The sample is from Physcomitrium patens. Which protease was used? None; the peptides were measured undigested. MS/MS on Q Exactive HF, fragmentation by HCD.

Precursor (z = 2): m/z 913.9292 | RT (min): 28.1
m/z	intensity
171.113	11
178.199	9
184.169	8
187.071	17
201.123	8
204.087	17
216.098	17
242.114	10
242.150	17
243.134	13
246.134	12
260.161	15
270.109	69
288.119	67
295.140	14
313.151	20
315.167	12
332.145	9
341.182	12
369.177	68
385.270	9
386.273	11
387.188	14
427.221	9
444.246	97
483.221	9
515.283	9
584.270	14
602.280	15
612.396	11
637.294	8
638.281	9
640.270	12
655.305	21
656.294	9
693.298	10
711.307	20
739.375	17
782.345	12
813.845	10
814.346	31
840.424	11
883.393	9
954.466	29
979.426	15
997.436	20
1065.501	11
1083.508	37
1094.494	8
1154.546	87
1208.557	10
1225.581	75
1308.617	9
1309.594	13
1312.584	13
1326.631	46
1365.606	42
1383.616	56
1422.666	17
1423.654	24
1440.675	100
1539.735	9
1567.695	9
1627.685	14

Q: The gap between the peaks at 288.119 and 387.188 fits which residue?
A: The difference is 99.069, which corresponds to valine (V), residue mass 99.068.

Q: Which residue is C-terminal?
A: Leucine or isoleucine, symbol L/I.

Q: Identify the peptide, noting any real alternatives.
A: DATVNTAAENTHSAPSQL (very strong, 99%)

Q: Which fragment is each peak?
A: y2 = 260.16 | y4 = 444.25 | y5 = 515.28 | y7 = 739.38 | y8 = 840.42 | y9 = 954.47 | y10 = 1083.51 | y11 = 1154.55 | y12 = 1225.58 | y13 = 1326.63 | y14 = 1440.68 | y15 = 1539.74 | b2 = 187.07 | b3 = 288.12 | b4 = 387.19 | b6 = 602.28 | b13 = 1312.58 | b14 = 1383.62 | b16 = 1567.70 | y2-H2O = 242.15 | y2-NH3 = 243.13 | y4-NH3 = 427.22 | y10-H2O = 1065.50 | y12-NH3 = 1208.56 | y13-H2O = 1308.62 | y13-NH3 = 1309.59 | y14-H2O = 1422.67 | y14-NH3 = 1423.65 | b3-H2O = 270.11 | b4-H2O = 369.18 | b5-H2O = 483.22 | b6-H2O = 584.27 | b7-H2O = 655.31 | b7-NH3 = 656.29 | b14-H2O = 1365.61 | int TV = 201.12 | int NT = 216.10 | int PSQ-H2O = 295.14 | int PSQ = 313.15 | int TVN = 315.17

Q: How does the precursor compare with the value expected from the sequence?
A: The calculated m/z is 913.9294, so the error is -0.2 ppm.

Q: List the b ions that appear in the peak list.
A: b2, b3, b4, b6, b13, b14 and b16.